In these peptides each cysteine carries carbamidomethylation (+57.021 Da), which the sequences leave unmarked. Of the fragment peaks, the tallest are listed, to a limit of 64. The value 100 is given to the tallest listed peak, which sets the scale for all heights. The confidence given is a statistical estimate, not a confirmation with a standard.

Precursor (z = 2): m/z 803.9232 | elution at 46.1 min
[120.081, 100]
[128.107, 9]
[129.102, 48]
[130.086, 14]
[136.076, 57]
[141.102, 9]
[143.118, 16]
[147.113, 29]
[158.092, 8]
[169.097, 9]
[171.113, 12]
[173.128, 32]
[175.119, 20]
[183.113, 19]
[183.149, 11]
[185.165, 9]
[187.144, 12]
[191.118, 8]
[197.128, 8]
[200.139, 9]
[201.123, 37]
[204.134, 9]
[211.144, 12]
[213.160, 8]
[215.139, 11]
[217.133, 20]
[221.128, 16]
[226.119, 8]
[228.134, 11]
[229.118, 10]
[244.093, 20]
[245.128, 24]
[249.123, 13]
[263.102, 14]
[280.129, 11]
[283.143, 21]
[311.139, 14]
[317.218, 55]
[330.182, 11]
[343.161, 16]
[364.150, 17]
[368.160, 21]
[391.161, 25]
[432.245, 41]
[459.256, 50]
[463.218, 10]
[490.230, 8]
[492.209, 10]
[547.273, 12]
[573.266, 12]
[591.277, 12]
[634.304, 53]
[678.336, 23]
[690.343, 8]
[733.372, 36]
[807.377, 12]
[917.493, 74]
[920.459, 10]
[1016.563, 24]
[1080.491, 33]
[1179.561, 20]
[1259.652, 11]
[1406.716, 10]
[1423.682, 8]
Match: VTFDQVLAVSDN(+0.98)GIK (99%)
Modifications: deamidation on N12
Elemental formula: C71H115N17O25
Monoisotopic mass: 1605.8250 Da
Precursor error: +4.3 ppm
Bonds covered: 11 of 14
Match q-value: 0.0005
From protein: Large ribosomal subunit protein bL21 (rplU, C7G7S9)
Protein's organism: Roseburia intestinalis
Neutral mass: 1605.832 Da
Order not shown by the fragments: V1-T2, L7-A8, G13-I14
Ion assignments: 147.11 y_1, 317.22 y_3, 432.25 y_4, 547.27 y_5, 634.30 y_6, 733.37 y_7, 917.49 y_9, 1016.56 y_10, 1259.65 y_12, 1406.72 y_13, 201.12 b_2, 463.22 b_4, 591.28 b_5, 690.34 b_6, 129.10 y_1-H2O, 130.09 y_1-NH3, 183.11 b_2-H2O, 330.18 b_3-H2O, 573.27 b_5-H2O, 173.13 a_2, 143.12 int(AV-CO), 171.11 int(AV), 185.17 int(VL-CO), 200.14 int(QV-CO), 213.16 int(VL), 221.13 int(TF-CO), 228.13 int(QV), 244.09 int(DQ), 249.12 int(TF), 263.10 int(FD), 343.16 int(DQV), 364.15 int(TFD), 391.16 int(FDQ), 490.23 int(FDQV), 492.21 int(TFDQ), 120.08 F immonium

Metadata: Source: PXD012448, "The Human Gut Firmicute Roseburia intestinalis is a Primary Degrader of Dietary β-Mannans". Sample source (organism): Roseburia intestinalis L1-82. Sample conditions: strain: L1-82; genome: PRJNA30005; medium: YCFA with 0.5% glucose; time: mid-exponential phase. Protease: trypsin. The fragmentation method was HCD, and the measurements were made on Q Exactive.